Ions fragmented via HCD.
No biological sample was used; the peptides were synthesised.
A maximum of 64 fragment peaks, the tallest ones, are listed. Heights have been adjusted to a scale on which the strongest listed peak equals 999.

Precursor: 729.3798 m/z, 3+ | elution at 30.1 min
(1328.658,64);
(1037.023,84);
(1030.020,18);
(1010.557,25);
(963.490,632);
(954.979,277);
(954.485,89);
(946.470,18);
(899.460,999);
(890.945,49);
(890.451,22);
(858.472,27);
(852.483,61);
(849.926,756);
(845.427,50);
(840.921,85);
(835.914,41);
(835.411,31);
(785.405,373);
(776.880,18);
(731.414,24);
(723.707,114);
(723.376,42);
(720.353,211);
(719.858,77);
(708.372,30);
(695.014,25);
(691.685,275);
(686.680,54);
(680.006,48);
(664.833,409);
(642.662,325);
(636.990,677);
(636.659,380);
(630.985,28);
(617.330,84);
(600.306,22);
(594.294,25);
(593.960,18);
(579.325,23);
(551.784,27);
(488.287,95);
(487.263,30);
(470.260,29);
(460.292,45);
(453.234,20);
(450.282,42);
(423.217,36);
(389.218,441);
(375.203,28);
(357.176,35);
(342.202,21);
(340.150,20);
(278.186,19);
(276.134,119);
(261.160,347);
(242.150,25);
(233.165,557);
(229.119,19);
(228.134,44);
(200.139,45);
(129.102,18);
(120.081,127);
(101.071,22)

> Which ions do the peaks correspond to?
  101.071 immonium Q
  120.081 immonium F
  129.102 y(1)-H2O
  200.139 int. QV-CO
  228.134 int. QV
  229.119 int. VE
  233.165 a(2)
  242.150 int. IQ
  261.160 b(2)
  276.134 int. FQ
  342.202 int. VEI
  357.176 int. QVE
  375.203 int. FQV
  389.218 b(3)
  423.217 y(6)++
  450.282 y(3)
  460.292 a(4)
  470.260 int. QVEI
  487.263 y(7)++
  488.287 b(4)
  551.784 y(8)++
  579.325 y(4)
  600.306 b(5)-NH3
  617.330 b(5)
  642.662 y(15)+++
  664.833 y(10)++
  691.685 y(16)+++
  708.372 y(5)
  719.858 y(11)-H2O++
  720.353 y(11)-NH3++
  723.376 precursor-H2O+++
  723.707 precursor-NH3+++
  785.405 y(12)++
  840.921 y(13)-H2O++
  845.427 y(6)
  849.926 y(13)++
  858.472 b(7)
  890.451 y(14)-H2O++
  890.945 y(14)-NH3++
  899.460 y(14)++
  954.485 y(15)-H2O++
  954.979 y(15)-NH3++
  963.490 y(15)++
  1037.023 y(16)++
  1328.658 y(10)

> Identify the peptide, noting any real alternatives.
* LFQVEIQPEEKHEEFRK (prob. 99%)